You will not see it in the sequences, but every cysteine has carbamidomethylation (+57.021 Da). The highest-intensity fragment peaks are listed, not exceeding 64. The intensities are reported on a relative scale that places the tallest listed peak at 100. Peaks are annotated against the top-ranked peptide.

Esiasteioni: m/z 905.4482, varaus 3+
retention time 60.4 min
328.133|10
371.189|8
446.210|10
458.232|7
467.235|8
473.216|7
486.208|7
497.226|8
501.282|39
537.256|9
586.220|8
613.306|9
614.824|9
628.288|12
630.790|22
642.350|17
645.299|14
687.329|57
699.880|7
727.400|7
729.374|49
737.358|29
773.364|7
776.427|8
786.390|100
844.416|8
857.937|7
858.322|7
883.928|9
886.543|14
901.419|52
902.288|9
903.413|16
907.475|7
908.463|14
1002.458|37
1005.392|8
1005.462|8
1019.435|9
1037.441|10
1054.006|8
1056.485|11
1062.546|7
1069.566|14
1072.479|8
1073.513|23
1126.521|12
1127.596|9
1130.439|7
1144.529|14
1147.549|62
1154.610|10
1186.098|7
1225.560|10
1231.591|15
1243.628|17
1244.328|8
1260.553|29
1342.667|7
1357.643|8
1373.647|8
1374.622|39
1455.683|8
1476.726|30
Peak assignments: no assignments
Best match: no peptide assigned

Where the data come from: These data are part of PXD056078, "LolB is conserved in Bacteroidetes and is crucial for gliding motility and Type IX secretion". The analysed material came from Flavobacterium johnsoniae. The digestion used trypsin. The experiment used timsTOF Pro as its mass spectrometer.